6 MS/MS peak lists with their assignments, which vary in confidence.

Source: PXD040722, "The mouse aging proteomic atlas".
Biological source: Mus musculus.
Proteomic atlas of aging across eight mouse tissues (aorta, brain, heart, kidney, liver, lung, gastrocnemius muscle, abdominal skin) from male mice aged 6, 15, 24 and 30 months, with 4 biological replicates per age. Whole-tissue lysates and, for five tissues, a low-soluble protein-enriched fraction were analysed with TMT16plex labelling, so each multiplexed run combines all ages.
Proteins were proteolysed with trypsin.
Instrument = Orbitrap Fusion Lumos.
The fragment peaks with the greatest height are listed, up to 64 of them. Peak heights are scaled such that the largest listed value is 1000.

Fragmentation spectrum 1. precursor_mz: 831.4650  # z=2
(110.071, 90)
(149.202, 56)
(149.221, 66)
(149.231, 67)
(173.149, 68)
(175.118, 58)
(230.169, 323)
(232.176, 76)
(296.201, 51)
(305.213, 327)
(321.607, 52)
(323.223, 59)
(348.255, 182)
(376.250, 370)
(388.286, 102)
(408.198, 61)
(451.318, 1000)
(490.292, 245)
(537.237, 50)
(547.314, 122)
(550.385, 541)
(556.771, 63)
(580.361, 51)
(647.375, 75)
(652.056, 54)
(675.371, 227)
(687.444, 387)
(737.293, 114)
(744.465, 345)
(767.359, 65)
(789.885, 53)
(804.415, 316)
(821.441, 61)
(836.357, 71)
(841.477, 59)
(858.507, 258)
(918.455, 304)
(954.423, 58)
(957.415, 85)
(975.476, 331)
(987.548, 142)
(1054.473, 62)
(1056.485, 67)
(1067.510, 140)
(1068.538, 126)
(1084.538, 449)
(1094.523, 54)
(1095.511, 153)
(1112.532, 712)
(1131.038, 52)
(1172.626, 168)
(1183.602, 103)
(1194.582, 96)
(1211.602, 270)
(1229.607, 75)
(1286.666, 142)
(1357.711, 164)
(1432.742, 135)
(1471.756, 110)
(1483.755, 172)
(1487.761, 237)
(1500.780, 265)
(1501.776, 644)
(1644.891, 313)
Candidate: [TMTpro]-ANGQENGHVK[TMTpro], secure
PTMs: a TMTpro tag on the N-terminus and a TMTpro tag on K10
Chemical formula: C58[13C]14H118N18[15N]4O22
Error: +0.7 ppm
Matched intensity: 64%
Labelled peaks: 451.318 y1 +K[TMTpro]; 550.385 y2 +V; 687.444 y3 +H; 744.465 y4 +G; 858.507 y5 +N; 987.548 y6 +E; 1172.626 y8 +GQ; 1286.666 y9 +N; 376.250 b1 +[TMTpro]-A; 490.292 b2 +N; 547.314 b3 +G; 675.371 b4 +Q; 804.415 b5 +E; 918.455 b6 +N; 975.476 b7 +G; 1112.532 b8 +H; 556.771 b8 2+; 1211.602 b9 +V; 841.477 y5-NH3; 1094.523 b8-H2O; 1095.511 b8-NH3; 1194.582 b9-NH3; 348.255 a1; 647.375 a4; 1084.538 a8; 1183.602 a9; 408.198 int. NGHV; 110.071 immonium H; 305.213 intact tag

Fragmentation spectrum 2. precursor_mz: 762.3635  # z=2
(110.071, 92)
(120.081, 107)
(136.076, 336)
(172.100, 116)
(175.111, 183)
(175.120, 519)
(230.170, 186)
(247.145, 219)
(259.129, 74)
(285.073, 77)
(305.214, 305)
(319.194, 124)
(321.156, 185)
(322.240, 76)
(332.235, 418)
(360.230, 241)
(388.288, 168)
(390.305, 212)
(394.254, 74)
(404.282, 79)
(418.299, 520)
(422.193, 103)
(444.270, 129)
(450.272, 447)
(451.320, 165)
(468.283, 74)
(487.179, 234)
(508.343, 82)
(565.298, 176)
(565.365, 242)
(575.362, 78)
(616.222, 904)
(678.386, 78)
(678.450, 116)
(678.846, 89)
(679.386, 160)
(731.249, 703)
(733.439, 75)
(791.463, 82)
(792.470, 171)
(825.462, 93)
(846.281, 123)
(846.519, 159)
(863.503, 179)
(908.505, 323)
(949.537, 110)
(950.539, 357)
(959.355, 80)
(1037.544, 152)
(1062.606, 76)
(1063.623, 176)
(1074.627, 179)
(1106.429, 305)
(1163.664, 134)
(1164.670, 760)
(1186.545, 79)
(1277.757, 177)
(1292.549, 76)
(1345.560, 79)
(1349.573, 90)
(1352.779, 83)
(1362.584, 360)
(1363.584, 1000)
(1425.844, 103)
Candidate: [+304.2071]-IFLDDEC[+45.9877]YR, probable
Labelled peaks: 175.120 y1 +R; 487.179 y3 +C[+45.9877]Y; 616.222 y4 +E; 731.249 y5 +D; 846.281 y6 +D; 959.355 y7 +L; 1106.429 y8 +F; 418.299 b1 +[+304.2071]-I; 565.365 b2 +F; 678.450 b3 +L; 908.505 b5 +DD; 1037.544 b6 +E; 1186.545 b7 +C[+45.9877]; 321.156 y2-NH3; 390.305 a1; 120.081 immonium F; 136.076 immonium Y; 305.214 intact tag

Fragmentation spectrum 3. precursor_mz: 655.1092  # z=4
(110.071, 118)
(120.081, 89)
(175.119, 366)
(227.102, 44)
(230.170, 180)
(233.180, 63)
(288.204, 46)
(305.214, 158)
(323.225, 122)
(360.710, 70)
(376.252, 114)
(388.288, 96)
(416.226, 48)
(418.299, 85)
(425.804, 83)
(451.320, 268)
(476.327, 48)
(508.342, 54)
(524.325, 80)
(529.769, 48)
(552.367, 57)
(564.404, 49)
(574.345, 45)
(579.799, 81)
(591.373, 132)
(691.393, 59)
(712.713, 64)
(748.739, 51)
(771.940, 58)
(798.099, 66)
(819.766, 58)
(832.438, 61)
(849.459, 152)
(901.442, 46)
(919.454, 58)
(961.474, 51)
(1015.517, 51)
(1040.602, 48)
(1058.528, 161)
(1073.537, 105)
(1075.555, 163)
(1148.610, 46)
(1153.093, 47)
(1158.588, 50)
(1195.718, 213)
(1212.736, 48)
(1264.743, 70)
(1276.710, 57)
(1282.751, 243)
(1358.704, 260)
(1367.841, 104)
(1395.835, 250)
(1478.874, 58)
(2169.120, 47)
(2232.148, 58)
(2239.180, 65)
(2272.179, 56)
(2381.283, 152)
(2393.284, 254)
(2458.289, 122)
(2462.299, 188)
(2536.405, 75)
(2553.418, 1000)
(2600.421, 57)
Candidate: [TMTpro]-LK[TMTpro]TEDSLM[Oxidation]PEEEFLRR, secure
PTMs: a TMTpro tag on the N-terminus, a TMTpro tag on K2 and oxidation on M8
Chemical formula: C102[13C]14H191N25[15N]4O36S
Error: -0.1 ppm
Matched intensity: 42%
Labelled peaks: 175.119 y1 +R; 591.373 y4 +FLR; 360.710 y5 2+ +E; 849.459 y6 +E; 1075.555 y8 +PE; 418.299 b1 +[TMTpro]-L; 425.804 b2 2+ +K[TMTpro]; 476.327 b3 2+ +T; 1195.718 b5 +ED; 1282.751 b6 +S; 1395.835 b7 +L; 771.940 b8 2+ +M[Oxidation]; 574.345 y4-NH3; 832.438 y6-NH3; 416.226 y6-H2O 2+; 961.474 y7-NH3; 1058.528 y8-NH3; 529.769 y8-NH3 2+; 1158.588 y9-CH4SO; 1358.704 y11-CH4SO; 1264.743 b6-H2O; 1478.874 b8-CH4SO; 1367.841 a7; 120.081 immonium F; 305.214 intact tag

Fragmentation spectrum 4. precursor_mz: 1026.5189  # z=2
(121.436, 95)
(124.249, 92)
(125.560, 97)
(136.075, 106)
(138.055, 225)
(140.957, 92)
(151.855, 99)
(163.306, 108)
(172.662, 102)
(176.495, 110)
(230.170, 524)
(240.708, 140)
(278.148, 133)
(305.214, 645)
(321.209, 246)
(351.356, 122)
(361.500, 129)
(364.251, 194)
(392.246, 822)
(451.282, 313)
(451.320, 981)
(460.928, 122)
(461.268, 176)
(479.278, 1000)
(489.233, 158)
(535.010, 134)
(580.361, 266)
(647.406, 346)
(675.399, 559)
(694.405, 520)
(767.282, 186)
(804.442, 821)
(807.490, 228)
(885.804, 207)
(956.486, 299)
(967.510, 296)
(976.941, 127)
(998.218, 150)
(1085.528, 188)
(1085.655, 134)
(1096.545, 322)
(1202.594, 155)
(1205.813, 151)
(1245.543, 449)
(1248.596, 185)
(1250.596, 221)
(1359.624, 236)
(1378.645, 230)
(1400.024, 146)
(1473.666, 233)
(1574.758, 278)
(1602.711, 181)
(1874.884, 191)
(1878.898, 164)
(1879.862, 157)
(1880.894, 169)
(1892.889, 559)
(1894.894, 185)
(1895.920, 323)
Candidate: [+304.2071]-SSPVEYEC[+45.9877]INEK[+304.2071], probable
Labelled peaks: 451.320 y1 +K[+304.2071]; 580.361 y2 +E; 694.405 y3 +N; 807.490 y4 +I; 956.486 y5 +C[+45.9877]; 1085.528 y6 +E; 1248.596 y7 +Y; 392.246 b1 +[+304.2071]-S; 479.278 b2 +S; 675.399 b4 +PV; 804.442 b5 +E; 967.510 b6 +Y; 1096.545 b7 +E; 1245.543 b8 +C[+45.9877]; 1359.624 y8-H2O; 461.268 b2-H2O; 364.251 a1; 451.282 a2; 647.406 a4; 489.233 int. PVEY; 136.075 immonium Y; 305.214 intact tag

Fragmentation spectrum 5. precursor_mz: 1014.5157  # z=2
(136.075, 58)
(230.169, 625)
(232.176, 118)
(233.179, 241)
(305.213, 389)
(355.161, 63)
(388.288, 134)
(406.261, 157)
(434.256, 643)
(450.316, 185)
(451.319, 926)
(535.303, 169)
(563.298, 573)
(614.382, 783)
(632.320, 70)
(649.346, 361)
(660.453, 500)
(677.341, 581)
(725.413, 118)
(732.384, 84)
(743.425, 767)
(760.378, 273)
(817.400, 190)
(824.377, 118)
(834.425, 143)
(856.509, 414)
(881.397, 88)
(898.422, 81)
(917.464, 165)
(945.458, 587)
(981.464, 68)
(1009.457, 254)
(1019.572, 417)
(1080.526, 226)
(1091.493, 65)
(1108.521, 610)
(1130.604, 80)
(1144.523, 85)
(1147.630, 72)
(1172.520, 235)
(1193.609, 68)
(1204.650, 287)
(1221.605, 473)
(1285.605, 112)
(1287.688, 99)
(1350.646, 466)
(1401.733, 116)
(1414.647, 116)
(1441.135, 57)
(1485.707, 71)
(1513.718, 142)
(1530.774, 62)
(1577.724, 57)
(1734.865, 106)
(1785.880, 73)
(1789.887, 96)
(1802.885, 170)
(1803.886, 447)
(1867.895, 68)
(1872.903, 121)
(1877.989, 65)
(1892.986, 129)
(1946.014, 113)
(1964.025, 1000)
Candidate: [TMTpro]-EENM[Oxidation]GQYIEYK[TMTpro], secure
PTMs: a TMTpro tag on the N-terminus, oxidation on M4 and a TMTpro tag on K11
Chemical formula: C77[13C]14H140N16[15N]4O29S
Error: +0.1 ppm
Matched intensity: 67%
Labelled peaks: 451.319 y1 +K[TMTpro]; 614.382 y2 +Y; 743.425 y3 +E; 856.509 y4 +I; 1019.572 y5 +Y; 1147.630 y6 +Q; 1204.650 y7 +G; 434.256 b1 +[TMTpro]-E; 563.298 b2 +E; 677.341 b3 +N; 824.377 b4 +M[Oxidation]; 881.397 b5 +G; 1009.457 b6 +Q; 1172.520 b7 +Y; 1285.605 b8 +I; 1414.647 b9 +E; 725.413 y3-H2O; 1130.604 y6-NH3; 1287.688 y8-CH4SO; 1401.733 y9-CH4SO; 1530.774 y10-CH4SO; 760.378 b4-CH4SO; 817.400 b5-CH4SO; 945.458 b6-CH4SO; 1108.521 b7-CH4SO; 1221.605 b8-CH4SO; 1350.646 b9-CH4SO; 1513.718 b10-CH4SO; 406.261 a1; 535.303 a2; 649.346 a3; 981.464 a6; 1144.523 a7; 136.075 immonium Y; 305.213 intact tag

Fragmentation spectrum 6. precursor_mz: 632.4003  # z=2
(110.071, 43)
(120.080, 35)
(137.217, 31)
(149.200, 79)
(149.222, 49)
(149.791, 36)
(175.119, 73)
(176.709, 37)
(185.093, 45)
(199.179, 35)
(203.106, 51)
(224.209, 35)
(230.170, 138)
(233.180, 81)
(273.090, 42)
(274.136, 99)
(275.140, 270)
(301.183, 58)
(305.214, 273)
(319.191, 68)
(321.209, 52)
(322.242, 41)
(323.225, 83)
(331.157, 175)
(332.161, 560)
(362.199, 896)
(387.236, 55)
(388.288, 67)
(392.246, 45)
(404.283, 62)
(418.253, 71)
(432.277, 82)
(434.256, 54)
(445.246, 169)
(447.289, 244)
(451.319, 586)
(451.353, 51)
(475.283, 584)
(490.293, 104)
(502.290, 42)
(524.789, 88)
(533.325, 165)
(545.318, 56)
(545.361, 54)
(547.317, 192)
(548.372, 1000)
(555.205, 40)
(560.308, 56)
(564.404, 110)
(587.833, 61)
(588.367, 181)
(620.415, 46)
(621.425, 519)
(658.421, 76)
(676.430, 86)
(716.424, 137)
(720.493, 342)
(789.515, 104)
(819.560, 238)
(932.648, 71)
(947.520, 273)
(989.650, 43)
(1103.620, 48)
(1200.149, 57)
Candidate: [TMTpro]-VSPAGPK[TMTpro], favoured
Labelled peaks: 451.319 y1 +K[TMTpro]; 548.372 y2 +P; 676.430 y4 +AG; 404.283 b1 +[TMTpro]-V; 588.367 b3 +SP; 716.424 b5 +AG; 658.421 y4-H2O; 305.214 intact tag